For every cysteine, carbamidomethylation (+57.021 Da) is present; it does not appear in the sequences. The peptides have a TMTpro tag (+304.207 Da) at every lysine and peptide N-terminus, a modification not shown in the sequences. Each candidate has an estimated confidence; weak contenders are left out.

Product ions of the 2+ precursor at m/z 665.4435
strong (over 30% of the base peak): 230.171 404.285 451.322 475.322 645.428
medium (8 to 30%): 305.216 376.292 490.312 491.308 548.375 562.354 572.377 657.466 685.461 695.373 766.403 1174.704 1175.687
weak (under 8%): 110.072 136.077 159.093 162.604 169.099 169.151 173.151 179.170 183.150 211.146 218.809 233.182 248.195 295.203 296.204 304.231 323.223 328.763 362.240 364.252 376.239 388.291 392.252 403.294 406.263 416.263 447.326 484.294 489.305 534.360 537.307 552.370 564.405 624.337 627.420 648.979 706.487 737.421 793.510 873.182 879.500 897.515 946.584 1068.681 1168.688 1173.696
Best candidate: VAPIPPK (confidence 65%); alternatively VAPLPPK (confidence 30%)
Observed mass: 1328.872 Da
Annotated peaks (first sequence): {"y1": 451.322, "y2": 548.375, "y3": 645.428, "b1": 404.285, "b2": 475.322, "b3": 572.377, "b4": 685.461, "y3-H2O": 627.420, "a1": 376.292, "a2": 447.326, "a4": 657.466, "AP internal": 169.099, "PI-CO internal": 183.150, "PI internal": 211.146, "whole tag": 305.216}
Likely interfering peptide: TMSAALK, charge 2, m/z 665.41; its peaks: b2 537.307, y2 564.405, b3 624.337, b4 695.373, y4 706.487, y5 793.510, b6 879.500

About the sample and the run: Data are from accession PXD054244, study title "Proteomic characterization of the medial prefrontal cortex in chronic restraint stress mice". The sample was obtained from Mus musculus. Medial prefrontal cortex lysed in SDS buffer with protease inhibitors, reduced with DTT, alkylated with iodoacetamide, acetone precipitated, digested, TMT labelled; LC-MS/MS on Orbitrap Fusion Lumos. Conditions of this sample: material: medial prefrontal cortex. The digesting enzyme was trypsin. Source instrument: Orbitrap Fusion Lumos.